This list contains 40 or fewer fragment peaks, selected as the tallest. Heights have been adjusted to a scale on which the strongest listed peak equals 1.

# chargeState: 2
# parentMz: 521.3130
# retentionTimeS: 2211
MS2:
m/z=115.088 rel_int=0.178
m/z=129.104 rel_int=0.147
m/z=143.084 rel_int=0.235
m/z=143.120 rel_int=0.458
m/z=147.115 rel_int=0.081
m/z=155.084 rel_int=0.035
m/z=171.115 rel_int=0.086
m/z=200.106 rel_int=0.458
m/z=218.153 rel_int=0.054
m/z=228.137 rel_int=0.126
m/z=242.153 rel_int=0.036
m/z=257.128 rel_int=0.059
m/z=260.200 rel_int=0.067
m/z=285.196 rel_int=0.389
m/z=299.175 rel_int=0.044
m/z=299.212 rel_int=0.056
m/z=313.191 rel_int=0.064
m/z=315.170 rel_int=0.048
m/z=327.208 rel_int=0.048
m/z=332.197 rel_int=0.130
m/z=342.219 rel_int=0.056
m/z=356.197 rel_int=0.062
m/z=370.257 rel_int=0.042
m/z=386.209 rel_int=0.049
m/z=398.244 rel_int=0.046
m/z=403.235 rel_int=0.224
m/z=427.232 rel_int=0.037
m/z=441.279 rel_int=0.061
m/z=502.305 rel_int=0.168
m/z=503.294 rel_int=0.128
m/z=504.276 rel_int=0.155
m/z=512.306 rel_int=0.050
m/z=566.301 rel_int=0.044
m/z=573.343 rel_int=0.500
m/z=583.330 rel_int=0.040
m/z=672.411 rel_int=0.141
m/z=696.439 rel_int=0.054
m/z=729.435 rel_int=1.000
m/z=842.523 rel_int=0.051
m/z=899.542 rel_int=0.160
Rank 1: AAGIGVAVANAK (prob. 0.99)
Formula: C45H80N14O14 | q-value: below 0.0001 | Source protein: Cof-type HAD-IIB family hydrolase (KII88_07075, A0AB35G046) | Residues: 235-246 | Taxon: Leuconostoc gelidum
What each peak is:
115.09 → a2
129.10 → y1-18
143.08 → b2
143.12 → int(GI-28)
147.12 → y1
171.12 → int(GI)
200.11 → b3
218.15 → y2
228.14 → int(GIG)
242.15 → int(AGI)
257.13 → int(ANA)
285.20 → a4
299.18 → int(AGIG)
313.19 → b4
315.17 → y3-17
327.21 → int(GIGV)
332.20 → y3
356.20 → int(AVAN)
386.21 → y4-17
403.24 → y4
502.31 → y5
512.31 → precursor-18^2+
573.34 → y6
672.41 → y7
729.44 → y8
842.52 → y9
899.54 → y10

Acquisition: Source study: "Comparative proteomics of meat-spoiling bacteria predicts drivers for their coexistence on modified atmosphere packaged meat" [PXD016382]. Recorded for this sample: material: bacterial cells; medium: meat simulation medium; time: exponential growth phase. Protease: trypsin. MS instrument: Q Exactive HF-X | fragmentation: HCD.